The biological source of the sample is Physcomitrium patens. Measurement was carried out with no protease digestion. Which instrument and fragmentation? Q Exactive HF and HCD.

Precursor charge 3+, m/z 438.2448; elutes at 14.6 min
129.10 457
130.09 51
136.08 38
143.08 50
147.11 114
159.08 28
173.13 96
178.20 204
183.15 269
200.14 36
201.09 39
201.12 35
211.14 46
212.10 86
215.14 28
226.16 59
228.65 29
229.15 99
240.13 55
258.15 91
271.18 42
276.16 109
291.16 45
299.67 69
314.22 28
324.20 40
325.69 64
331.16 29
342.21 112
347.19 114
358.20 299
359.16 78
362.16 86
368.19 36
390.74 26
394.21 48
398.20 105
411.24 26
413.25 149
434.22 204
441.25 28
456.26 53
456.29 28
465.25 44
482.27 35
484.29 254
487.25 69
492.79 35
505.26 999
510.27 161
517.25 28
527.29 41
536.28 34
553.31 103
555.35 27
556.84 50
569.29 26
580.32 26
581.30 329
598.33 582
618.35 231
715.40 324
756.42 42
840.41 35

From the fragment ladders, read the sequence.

Precursor m/z 438.2448 at 3+ works out to 1311.713 Da neutral mass.

y ladder, read from the C-terminal end, beginning with water plus a proton (19.018):
y1 147.11: +128.09 = K
y2 276.16: +129.05 = E
y3 347.19: +71.03 = A
y4 434.22: +87.03 = S
y5 505.26: +71.04 = A
y6 618.35: +113.09 = L/I
y7 715.40: +97.05 = P
Step from the last y ion to MH+: 597.32 = a stretch that the mass alone does not identify

Beginning at a proton (1.007), read the b ions from the N-terminus:
b2 143.08: +142.07 = a mass that would fit A + A
b3 271.18: +128.10 = K
b4 342.21: +71.03 = A
b5 413.25: +71.04 = A
b6 484.29: +71.04 = A
b7 598.33: +114.04 = N

Sequence with mass gaps: [142.07]KAAANPLASAEK. L = Leu or Ile.

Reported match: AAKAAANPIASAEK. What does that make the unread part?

The gap of 142.07 is AA, calculated 142.074.
Its calculated mass is 1311.715 Da, and the precursor gives 1311.713.

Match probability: 99%
Fragment ions: y1 = 147.11 | y2 = 276.16 | y3 = 347.19 | y4 = 434.22 | y5 = 505.26 | y6 = 618.35 | y7 = 715.40 | y7²⁺ = 358.20 | b2 = 143.08 | b3 = 271.18 | b4 = 342.21 | b5 = 413.25 | b6 = 484.29 | b7 = 598.33 | b7²⁺ = 299.67 | y1-H2O = 129.10 | y1-NH3 = 130.09 | y2-H2O = 258.15 | y5-H2O = 487.25 | b4-H2O = 324.20 | b7-H2O = 580.32 | b7-NH3 = 581.30 | b7-NH3²⁺ = 291.16 | a4 = 314.22 | a6 = 456.29 | int. AS = 159.08 | int. PI-CO = 183.15 | int. AK = 200.14 | int. AE = 201.09 | int. PI = 211.14 | int. NP = 212.10 | int. ASAE = 359.16 | int. PIASAE = 569.29